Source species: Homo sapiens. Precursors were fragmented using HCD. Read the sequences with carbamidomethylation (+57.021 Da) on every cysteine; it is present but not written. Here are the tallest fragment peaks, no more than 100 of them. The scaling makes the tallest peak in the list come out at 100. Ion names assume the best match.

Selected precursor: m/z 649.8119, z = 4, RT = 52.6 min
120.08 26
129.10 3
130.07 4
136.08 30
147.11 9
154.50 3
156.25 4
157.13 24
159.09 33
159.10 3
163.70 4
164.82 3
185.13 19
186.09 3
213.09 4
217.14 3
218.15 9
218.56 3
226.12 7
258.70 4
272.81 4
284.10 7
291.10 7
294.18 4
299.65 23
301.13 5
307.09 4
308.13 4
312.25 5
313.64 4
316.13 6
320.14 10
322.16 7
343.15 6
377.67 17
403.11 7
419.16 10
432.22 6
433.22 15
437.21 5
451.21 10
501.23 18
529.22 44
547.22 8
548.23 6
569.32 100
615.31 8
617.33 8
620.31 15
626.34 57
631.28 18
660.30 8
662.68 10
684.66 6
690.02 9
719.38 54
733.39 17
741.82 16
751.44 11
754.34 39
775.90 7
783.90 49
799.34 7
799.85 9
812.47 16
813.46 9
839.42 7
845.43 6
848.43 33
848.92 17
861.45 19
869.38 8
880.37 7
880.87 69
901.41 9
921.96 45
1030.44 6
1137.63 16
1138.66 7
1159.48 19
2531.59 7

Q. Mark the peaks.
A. y1 +K 147.11, y7 812.47, y10 +PDL 1137.63, y10++ 569.32, y11++ +N 626.34, y12++ +W 719.38, y13++ +E 783.90, y14++ +E 848.43, y15++ +F 921.96, y17+++ +PQ 690.02, b3 +PMN 343.15, b4 +W 529.22, b6 +PQ 754.34, b7 +F 901.41, b8 +E 1030.44, b9 +E 1159.48, y1-H2O 129.10, y11-H2O++ 617.33, y14-H2O++ 839.42, a4 501.23, int PD 213.09, int PQ 226.12, int NW 301.13, int EW 316.13, int PHTT 437.21, int PQFEE 631.28, immonium F 120.08, immonium W 159.09

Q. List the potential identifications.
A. PMNWPQFEEWNPDLPHTTTKK, probability 99%